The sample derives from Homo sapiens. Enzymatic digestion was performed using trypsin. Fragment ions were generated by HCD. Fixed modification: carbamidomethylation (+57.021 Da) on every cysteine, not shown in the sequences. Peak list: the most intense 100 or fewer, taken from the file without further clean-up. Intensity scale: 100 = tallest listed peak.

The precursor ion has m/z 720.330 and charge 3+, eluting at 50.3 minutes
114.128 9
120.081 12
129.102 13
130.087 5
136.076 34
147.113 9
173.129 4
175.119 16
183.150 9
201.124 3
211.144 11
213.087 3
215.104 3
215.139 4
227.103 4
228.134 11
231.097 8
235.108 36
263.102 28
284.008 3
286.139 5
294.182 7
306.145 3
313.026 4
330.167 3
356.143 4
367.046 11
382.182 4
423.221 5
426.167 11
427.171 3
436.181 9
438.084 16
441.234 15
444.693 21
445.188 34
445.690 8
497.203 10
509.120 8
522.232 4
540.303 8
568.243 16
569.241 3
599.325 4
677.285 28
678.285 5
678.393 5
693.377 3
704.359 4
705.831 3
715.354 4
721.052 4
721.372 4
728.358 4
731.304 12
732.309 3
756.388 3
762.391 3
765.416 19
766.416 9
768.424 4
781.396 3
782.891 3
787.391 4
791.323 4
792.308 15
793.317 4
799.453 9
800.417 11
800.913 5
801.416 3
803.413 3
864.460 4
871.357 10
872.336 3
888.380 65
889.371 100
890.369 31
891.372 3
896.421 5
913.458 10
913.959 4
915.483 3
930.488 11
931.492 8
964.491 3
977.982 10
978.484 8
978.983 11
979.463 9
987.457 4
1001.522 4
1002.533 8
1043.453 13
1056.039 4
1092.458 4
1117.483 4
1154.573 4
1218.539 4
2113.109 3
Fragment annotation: y1 +R at 175.119 | y6 at 677.285 | y7 +N at 791.323 | y8 +P at 888.380 | y8^2 at 444.693 | y9 +V at 987.457 | b2 +DF at 263.102 | b3 +Y at 426.167 | b4 +A at 497.203 | b5 +A at 568.243 | b6 +Y at 731.304 | y8-NH3 at 871.357 | y8-NH3^2 at 436.181 | y13-NH3^2 at 705.831 | a2 at 235.108 | internal YAA at 306.145 | internal TEV at 330.167 | internal PLTE at 441.234 | internal PLTEV at 540.303 | immonium F at 120.081 | immonium Y at 136.076 | b3 isotope at 427.171 | b5 isotope at 569.241 | y6 isotope at 678.285 | b6 isotope at 732.309
Putative peptide: DFYAAYPLTEVPNGSNEDR picked at isotope +1
ID confidence: probable
Could also be: none
Chemical formula: C95H136N24O34 | Monoisotopic mass: 2156.9651 Da | Intensity explained: 38% | Backbone bonds with an ion: 10 of 18 | From protein: Polycomb group RING finger protein 2 (PCGF2, P35227) | Taxon: Homo sapiens | Measured neutral mass: 2157.968 Da (M+1 peak) | Order taken from the database: D1-F2, P7-E10, G14-D18